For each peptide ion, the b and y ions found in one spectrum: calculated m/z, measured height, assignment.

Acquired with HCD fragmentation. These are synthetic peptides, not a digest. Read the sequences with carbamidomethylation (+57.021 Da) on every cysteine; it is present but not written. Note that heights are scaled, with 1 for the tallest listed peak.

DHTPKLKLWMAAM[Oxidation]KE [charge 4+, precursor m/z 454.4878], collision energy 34
148.060   0.35 "y1"; 212.099   0.01 "y3^2"; 247.618   0.06 "y4^2";
253.093   1.00 "b2"; 276.155   0.57 "y2"; 283.136   0.08 "y5^2";
290.148   0.02 "b5^2"; 346.690   0.05 "b6^2"; 348.656   0.02 "y6^2";
354.141   0.46 "b3"; 373.882   0.20 "b9^3"; 410.737   0.05 "b7^2";
417.562   0.08 "b10^3"; 423.191   0.31 "y3"; 441.241   0.04 "b11^3";
451.194   0.01 "b4"; 455.586   0.02 "y11^3"; 467.279   0.07 "b8^2";
494.228   0.47 "y4"; 560.319   0.10 "b9^2"; 562.286   0.02 "y9^2";
565.265   0.51 "y5"; 579.289   0.02 "b5"; 618.828   0.02 "y10^2";
625.839   0.03 "b10^2"; 661.358   0.02 "b11^2"; 692.373   0.02 "b6";
696.305   0.07 "y6"; 696.876   0.02 "b12^2"

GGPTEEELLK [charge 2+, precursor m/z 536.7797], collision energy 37
115.050   0.12 "b2"; 147.113   1.00 "y1"; 212.103   0.12 "b3";
260.197   0.85 "y2"; 313.151   0.07 "b4"; 373.281   0.43 "y3";
479.758   0.68 "y8^2"; 502.324   0.27 "y4"; 631.366   0.50 "y5";
760.409   0.68 "y6"; 861.456   1.00 "y7"; 958.509   0.07 "y8"

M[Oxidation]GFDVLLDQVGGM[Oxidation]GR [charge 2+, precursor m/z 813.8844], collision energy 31
175.119   0.04 "y1"; 205.064   0.38 "b2"; 232.140   0.10 "y2";
352.133   0.53 "b3"; 379.176   0.02 "y3"; 436.197   0.10 "y4";
467.159   0.83 "b4"; 493.219   0.58 "y5"; 531.274   0.01 "y10^2";
566.228   0.33 "b5"; 592.287   0.26 "y6"; 679.312   0.20 "b6";
720.346   0.37 "y7"; 792.396   0.08 "b7"; 835.373   0.84 "y8";
907.423   0.04 "b8"; 948.457   1.00 "y9"; 1035.482   0.04 "b9";
1061.541   0.92 "y10"; 1134.550   0.03 "b10"; 1160.609   0.20 "y11";
1275.636   0.26 "y12"; 1422.705   0.02 "y13"; 1479.726   0.01 "y14"

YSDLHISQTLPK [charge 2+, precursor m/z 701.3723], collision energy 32
147.113   0.09 "y1"; 244.166   1.00 "y2"; 251.103   0.03 "b2";
357.250   0.06 "y3"; 366.130   0.21 "b3"; 458.297   0.03 "y4";
462.269   0.20 "y8^2"; 479.214   0.02 "b4"; 518.811   0.10 "y9^2";
523.251   0.02 "b9^2"; 576.325   0.08 "y10^2"; 586.356   0.02 "y5";
616.273   0.24 "b5"; 619.841   0.10 "y11^2"; 673.388   0.25 "y6";
729.357   0.22 "b6"; 786.472   0.25 "y7"; 816.389   0.05 "b7";
923.531   0.21 "y8"; 944.447   0.06 "b8"; 1036.615   0.03 "y9";
1045.495   0.15 "b9"; 1151.642   0.03 "y10"; 1158.579   0.14 "b10";
1238.674   0.01 "y11"

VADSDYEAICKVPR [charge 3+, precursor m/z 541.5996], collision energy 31
171.113   0.34 "b2"; 175.119   0.05 "y1"; 272.172   0.36 "y2";
286.140   0.07 "b3"; 330.187   0.01 "y5^2"; 371.240   0.13 "y3";
422.247   0.06 "y7^2"; 486.768   0.07 "y8^2"; 499.335   0.11 "y4";
568.300   0.29 "y9^2"; 625.814   0.18 "y10^2"; 659.366   0.43 "y5";
669.330   0.46 "y11^2"; 726.843   1.00 "y12^2"; 762.362   0.82 "y13^2";
772.450   0.26 "y6"; 843.487   0.41 "y7"; 972.530   0.25 "y8";
1135.593   0.09 "y9"; 1250.620   0.02 "y10"; 1252.551   0.01 "b11"

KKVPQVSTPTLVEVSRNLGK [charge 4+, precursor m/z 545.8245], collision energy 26
129.102   0.12 "b2^2"; 147.113   0.04 "y1"; 204.134   0.04 "y2";
291.192   0.07 "b5^2"; 340.726   0.19 "b6^2"; 356.266   0.04 "b3";
384.242   0.07 "b7^2"; 434.766   0.16 "b8^2"; 438.258   0.44 "y12^3";
451.756   0.02 "y8^2"; 471.940   0.07 "y13^3"; 501.291   0.04 "y9^2";
533.816   0.02 "b10^2"; 557.833   0.05 "y10^2"; 581.377   0.05 "b5";
590.358   0.04 "b11^2"; 608.356   0.09 "y11^2"; 609.011   0.07 "y17^3";
656.883   1.00 "y12^2"; 674.394   0.04 "y6"; 680.445   0.04 "b6";
684.732   0.02 "y19^3"; 704.414   0.02 "b13^2"; 707.407   0.25 "y13^2";
750.923   0.46 "y14^2"; 773.463   0.02 "y7"; 800.457   0.14 "y15^2";
868.525   0.04 "b8"; 902.505   0.04 "y8"

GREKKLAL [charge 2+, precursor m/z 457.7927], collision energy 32
132.102   0.19 "y1"; 203.139   0.38 "y2"; 214.130   0.04 "b2";
300.185   0.29 "b5^2"; 343.172   0.07 "b3"; 356.727   0.65 "b6^2";
392.245   1.00 "b7^2"; 444.318   0.03 "y4"; 471.267   0.16 "b4";
599.362   0.49 "b5"; 712.446   0.26 "b6"; 783.484   0.05 "b7"

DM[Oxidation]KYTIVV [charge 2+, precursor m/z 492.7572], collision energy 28
118.086   0.49 "y1"; 217.155   0.62 "y2"; 263.070   0.08 "b2";
328.141   0.03 "b5^2"; 384.683   0.06 "b6^2"; 391.165   0.07 "b3";
434.218   0.03 "b7^2"; 554.228   0.11 "b4"; 655.276   0.32 "b5";
722.445   0.05 "y6"; 768.360   1.00 "b6"; 867.428   0.21 "b7"

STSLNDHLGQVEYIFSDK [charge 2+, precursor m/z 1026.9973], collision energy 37
147.113   0.53 "y1"; 189.087   0.16 "b2"; 262.140   0.66 "y2";
276.119   0.11 "b3"; 349.172   0.93 "y3"; 463.222   0.06 "b9^2";
496.240   1.00 "y4"; 576.786   0.04 "b11^2"; 609.324   0.30 "y5";
618.273   0.11 "b6"; 755.332   0.52 "b7"; 772.388   0.17 "y6";
779.381   0.07 "b14^2"; 868.416   0.33 "b8"; 901.430   0.09 "y7";
925.437   0.19 "b9"; 1000.499   0.05 "y8"; 1053.496   0.45 "b10";
1152.564   0.23 "b11"; 1185.579   0.17 "y10"; 1281.607   0.41 "b12";
1298.663   0.07 "y11"; 1435.722   0.04 "y12"; 1444.670   0.21 "b13";
1550.749   0.03 "y13"; 1557.754   0.05 "b14"

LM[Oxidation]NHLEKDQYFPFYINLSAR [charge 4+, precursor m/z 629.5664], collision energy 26
175.119   0.04 "y1"; 246.156   0.03 "y2"; 280.661   0.03 "y5^2";
333.188   0.35 "y3"; 337.203   0.07 "y6^2"; 418.735   0.03 "y7^2";
446.272   0.26 "y4"; 479.227   0.05 "b11^3"; 511.578   0.10 "b12^3";
540.795   0.03 "y9^2"; 560.315   1.00 "y5"; 625.313   0.04 "b5";
644.803   0.04 "b10^2"; 673.399   0.29 "y6"; 718.337   0.20 "b11^2";
754.355   0.05 "b6"; 766.864   0.13 "b12^2"; 836.462   0.13 "y7";
840.398   0.70 "b13^2"; 921.930   0.55 "b14^2"; 978.472   0.08 "b15^2";
1035.493   0.06 "b16^2"; 1080.584   0.02 "y9"; 1435.667   0.02 "b11"

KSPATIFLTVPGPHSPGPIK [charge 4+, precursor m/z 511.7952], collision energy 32
147.113   0.06 "y1"; 357.250   0.01 "y3"; 368.211   0.02 "y7^2";
373.216   0.01 "b7^2"; 384.224   0.03 "b4"; 414.271   0.01 "y4";
416.737   0.07 "y8^2"; 445.248   0.05 "y9^2"; 485.272   0.16 "b5";
493.775   1.00 "y10^2"; 511.324   0.09 "y5"; 543.309   0.09 "y11^2";
544.303   0.02 "b16^3"; 593.833   0.05 "y12^2"; 598.356   0.25 "y6";
650.375   0.06 "y13^2"; 723.909   0.02 "y14^2"; 735.415   0.02 "y7";
745.424   0.11 "b7"; 832.468   0.03 "y8"; 858.508   0.02 "b8";
889.489   0.03 "y9"; 986.542   0.30 "y10"; 1085.610   0.01 "y11";
1186.658   0.01 "y12"